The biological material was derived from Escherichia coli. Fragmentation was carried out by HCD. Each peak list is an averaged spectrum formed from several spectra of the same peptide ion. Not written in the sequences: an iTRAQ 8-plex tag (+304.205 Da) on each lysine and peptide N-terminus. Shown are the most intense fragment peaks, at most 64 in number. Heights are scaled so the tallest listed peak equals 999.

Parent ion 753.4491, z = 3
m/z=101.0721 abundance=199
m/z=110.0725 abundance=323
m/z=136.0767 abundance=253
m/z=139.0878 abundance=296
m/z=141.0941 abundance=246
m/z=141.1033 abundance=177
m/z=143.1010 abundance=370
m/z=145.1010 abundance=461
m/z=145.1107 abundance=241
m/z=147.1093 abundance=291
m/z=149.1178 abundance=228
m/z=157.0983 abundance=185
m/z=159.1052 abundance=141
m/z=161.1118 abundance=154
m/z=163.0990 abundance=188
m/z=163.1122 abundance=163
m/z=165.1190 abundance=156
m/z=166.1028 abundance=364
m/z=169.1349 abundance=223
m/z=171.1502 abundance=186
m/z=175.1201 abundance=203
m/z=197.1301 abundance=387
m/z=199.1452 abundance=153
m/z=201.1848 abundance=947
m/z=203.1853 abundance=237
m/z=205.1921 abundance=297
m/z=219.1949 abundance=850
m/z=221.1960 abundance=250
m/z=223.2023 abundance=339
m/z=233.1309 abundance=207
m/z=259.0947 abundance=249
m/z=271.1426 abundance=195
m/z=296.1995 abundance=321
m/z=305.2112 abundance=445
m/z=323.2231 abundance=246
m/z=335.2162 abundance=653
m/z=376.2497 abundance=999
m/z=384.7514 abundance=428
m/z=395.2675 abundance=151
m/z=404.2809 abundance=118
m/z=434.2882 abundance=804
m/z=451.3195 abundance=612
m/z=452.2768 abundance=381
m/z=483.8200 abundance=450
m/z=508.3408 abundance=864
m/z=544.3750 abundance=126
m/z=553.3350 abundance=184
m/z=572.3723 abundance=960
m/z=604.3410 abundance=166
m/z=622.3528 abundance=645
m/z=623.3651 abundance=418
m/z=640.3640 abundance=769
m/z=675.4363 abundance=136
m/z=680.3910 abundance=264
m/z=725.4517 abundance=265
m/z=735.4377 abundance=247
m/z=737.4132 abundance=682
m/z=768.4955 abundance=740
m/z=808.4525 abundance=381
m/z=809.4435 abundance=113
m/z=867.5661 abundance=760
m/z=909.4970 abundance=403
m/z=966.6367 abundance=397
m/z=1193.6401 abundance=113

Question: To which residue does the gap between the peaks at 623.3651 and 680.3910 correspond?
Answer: Observed 57.0259, residue mass 57.0215, matched to glycine (G).

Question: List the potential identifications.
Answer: APVPVVVVGNLTAGGN(+0.98)GK
How sure: 99%
Also possible: none

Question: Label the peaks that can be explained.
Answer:
mz,ion
451.3195,y1
508.3408,y2
623.3651,y3
680.3910,y4
737.4132,y5
808.4525,y6
909.4970,y7
1193.6401,y10
376.2497,b1
572.3723,b3
768.4955,b5
867.5661,b6
966.6367,b7
434.2882,y1-NH3
544.3750,a3
271.1426,internal-VGN
296.1995,internal-VPV
395.2675,internal-VPVV
305.2112,tag ion
809.4435,y6 isotope

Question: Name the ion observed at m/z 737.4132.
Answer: The ion at m/z 737.4132 is y5, corresponding to the last 5 residues (GGNGK), charge 1+.

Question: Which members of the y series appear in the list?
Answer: y1, y2, y3, y4, y5, y6, y7 and y10.

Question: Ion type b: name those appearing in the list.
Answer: b1, b3, b5, b6 and b7.